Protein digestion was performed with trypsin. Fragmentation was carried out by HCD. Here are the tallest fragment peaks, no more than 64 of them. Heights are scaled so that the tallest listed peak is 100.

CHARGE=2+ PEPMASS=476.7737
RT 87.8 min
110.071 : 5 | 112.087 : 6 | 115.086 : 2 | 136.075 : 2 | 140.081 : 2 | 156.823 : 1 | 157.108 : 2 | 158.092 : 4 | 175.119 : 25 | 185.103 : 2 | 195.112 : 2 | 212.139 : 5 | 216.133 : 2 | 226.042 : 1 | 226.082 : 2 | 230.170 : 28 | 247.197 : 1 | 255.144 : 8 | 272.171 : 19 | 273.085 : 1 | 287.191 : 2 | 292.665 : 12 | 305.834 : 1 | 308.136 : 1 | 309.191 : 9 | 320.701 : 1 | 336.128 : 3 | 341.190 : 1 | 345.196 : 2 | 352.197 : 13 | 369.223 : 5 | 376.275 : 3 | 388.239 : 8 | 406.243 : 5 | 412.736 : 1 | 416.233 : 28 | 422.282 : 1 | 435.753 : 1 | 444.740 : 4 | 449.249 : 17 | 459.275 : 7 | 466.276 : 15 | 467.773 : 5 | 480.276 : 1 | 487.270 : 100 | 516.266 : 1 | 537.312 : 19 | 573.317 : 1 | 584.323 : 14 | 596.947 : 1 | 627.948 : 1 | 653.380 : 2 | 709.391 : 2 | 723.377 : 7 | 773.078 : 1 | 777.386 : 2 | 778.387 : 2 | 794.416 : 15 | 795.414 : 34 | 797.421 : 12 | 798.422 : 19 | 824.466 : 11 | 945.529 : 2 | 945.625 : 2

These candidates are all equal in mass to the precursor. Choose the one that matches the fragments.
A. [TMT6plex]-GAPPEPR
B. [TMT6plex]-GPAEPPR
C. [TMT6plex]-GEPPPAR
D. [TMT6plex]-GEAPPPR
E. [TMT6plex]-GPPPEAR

Answer: D, [TMT6plex]-GEAPPPR. A count of matched b and y ions gives 3 for A, 5 for B, 4 for C, 9 for D and 2 for E.

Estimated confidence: 0.99
Identified fragments:
112.087: immonium R-NH3
157.108: y1-H2O
158.092: y1-NH3
175.119: y1
195.112: int PP
230.170: intact tag
255.144: y2-NH3
272.171: y2
287.191: b1
352.197: y3-NH3
369.223: y3
388.239: a2
416.233: b2
449.249: y4-NH3
459.275: a3
466.276: y4
467.773: p-H2O^2
487.270: b3
537.312: y5
584.323: b4